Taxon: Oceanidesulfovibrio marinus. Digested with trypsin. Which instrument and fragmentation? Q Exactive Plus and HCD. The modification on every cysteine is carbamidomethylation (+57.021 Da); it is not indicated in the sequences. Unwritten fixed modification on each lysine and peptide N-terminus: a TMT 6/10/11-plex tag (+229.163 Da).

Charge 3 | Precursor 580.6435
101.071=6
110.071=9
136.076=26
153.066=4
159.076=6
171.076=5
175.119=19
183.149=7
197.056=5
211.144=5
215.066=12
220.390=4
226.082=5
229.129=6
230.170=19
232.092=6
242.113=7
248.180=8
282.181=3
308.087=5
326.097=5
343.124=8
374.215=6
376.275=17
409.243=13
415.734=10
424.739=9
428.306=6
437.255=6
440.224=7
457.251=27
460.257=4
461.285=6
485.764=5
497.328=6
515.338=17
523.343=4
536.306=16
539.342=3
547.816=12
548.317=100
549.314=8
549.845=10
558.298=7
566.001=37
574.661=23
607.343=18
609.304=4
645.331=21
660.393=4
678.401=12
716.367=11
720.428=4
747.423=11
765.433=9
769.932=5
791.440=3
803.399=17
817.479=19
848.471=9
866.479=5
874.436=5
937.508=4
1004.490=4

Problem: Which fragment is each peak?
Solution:
m/z 175.119: y1
m/z 457.251: y4
m/z 229.129: y4++
m/z 558.298: y5
m/z 645.331: y6
m/z 716.367: y7
m/z 803.399: y8
m/z 874.436: y9
m/z 428.306: b2
m/z 515.338: b3
m/z 678.401: b4
m/z 765.433: b5
m/z 866.479: b6
m/z 440.224: y4-NH3
m/z 497.328: b3-H2O
m/z 660.393: b4-H2O
m/z 747.423: b5-H2O
m/z 848.471: b6-H2O
m/z 101.071: imm(Q)
m/z 136.076: imm(Y)
m/z 230.170: cleaved tag

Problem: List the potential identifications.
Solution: VVSYSTASASTPGQR
Assignment confidence: 99%
Next best: none close

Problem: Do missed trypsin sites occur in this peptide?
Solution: There are none.

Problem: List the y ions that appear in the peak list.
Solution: y1, y4, y5, y6, y7, y8 and y9.

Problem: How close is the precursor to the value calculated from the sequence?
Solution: Error +2.0 ppm vs. calculated m/z 580.6424.

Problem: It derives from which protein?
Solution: Aminotransferase (E8L03_07495, A0ABX6NGE0), residues 238 to 252 (other genes whose proteins hold it: 1).